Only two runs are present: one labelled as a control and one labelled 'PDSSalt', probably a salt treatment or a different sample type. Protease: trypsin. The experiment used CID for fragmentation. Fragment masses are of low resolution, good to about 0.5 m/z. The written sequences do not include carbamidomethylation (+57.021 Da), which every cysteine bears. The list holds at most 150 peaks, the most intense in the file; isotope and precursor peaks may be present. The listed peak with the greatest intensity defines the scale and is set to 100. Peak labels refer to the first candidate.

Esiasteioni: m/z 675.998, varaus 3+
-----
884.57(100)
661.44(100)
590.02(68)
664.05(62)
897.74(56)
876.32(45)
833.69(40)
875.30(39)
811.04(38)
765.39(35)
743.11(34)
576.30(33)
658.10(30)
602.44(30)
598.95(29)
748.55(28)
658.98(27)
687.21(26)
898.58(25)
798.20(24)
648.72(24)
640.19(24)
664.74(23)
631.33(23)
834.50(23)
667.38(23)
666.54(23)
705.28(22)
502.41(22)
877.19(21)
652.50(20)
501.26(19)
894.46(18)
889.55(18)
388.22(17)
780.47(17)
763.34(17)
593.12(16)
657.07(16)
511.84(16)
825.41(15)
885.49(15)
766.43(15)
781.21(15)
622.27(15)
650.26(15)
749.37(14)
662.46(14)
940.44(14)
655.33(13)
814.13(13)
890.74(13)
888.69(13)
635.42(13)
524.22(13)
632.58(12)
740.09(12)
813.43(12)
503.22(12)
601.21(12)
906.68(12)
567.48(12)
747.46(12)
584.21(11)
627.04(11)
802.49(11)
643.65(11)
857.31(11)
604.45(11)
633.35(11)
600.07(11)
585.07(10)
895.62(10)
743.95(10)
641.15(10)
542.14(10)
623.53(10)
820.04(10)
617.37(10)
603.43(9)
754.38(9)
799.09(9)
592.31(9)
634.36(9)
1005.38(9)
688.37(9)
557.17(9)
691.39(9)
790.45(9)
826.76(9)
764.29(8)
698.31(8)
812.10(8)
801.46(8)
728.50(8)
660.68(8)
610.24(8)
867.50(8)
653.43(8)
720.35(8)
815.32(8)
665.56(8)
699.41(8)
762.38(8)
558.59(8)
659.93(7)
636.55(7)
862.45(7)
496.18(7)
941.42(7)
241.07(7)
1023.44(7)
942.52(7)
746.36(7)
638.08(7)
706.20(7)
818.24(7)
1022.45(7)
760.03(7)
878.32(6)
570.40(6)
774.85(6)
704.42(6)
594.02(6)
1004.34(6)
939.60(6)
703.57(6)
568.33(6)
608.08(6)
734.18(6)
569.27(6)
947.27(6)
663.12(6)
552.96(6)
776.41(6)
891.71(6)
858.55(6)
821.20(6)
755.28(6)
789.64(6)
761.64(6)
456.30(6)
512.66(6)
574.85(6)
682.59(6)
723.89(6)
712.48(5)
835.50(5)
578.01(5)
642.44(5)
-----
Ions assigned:
388.22  y3 +LQK
501.26  y4 +L
602.44  y5 +T
765.39  y6 +Y
894.46  y7 +E
1022.45  y8 +Q
511.84  y8^2
576.30  y9^2 +E
661.44  y11^2 +GI
743.11  y12^2 +Y
884.57  y14^2 +PW
542.14  b4
705.28  b5 +Y
762.38  b6 +G
875.30  b7 +I
1004.34  b8 +E
631.33  b10^2 +QE
763.34  b12^2 +YT
820.04  b13^2 +L
876.32  b14^2 +L
241.07  b2-H2O
811.04  b13-H2O^2
603.43  y5 isotope
706.20  b5 isotope
766.43  y6 isotope
895.62  y7 isotope
Sequence: EEPWYGIEQEYTLLQK
Certainty: 99%
Modifications: none
Monoisotopic mass: 2024.9731 Da
Intensity explained: 30%
Backbone bonds with an ion: 12 of 15
Order not shown by the fragments: P3-W4, Q15-K16